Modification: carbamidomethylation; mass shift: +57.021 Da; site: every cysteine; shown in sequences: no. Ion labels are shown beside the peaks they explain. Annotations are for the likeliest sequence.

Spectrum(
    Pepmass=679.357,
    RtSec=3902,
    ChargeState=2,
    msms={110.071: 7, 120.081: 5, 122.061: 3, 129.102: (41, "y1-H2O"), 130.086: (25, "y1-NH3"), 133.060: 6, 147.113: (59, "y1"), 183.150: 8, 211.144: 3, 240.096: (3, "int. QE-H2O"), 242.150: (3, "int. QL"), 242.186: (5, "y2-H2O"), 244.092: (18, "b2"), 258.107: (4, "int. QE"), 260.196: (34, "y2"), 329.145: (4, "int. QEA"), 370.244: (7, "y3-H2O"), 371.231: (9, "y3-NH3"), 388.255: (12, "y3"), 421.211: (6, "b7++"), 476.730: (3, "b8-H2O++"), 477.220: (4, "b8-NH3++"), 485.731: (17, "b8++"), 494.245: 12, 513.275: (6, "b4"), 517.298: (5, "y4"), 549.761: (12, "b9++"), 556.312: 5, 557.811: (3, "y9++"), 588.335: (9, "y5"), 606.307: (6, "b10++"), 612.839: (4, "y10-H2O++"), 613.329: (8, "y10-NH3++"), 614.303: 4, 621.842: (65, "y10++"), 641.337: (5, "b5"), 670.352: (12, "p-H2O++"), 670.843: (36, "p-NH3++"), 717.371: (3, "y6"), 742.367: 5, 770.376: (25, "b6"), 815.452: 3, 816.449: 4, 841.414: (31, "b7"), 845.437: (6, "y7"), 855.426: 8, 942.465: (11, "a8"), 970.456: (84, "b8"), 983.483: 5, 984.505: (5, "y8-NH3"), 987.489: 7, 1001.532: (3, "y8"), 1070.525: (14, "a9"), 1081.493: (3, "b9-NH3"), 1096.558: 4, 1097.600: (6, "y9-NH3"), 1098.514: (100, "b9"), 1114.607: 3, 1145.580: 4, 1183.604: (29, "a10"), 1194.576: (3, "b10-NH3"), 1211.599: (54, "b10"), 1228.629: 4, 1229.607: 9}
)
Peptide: DQLRQEAEQLK, probability 99%
PTMs: none
Elemental formula: C56H96N18O21
Calculated mass: 1356.6997 Da
Backbone bonds with an ion: 10 of 10
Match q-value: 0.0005
Specificity: one end was not made by the enzyme
Residues whose order the peaks leave open: none

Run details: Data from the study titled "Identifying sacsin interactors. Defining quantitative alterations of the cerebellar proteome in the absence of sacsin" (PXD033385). The study covers Homo sapiens and Mus musculus. Experimental condition: strain: C57BL/6; material: cerebellum; genotype: Sacs knockout; extract: whole tissue lysate (8 M urea); method: Orbitrap Exploris 480. Peptides were produced with trypsin as the protease. Fragmentation | HCD.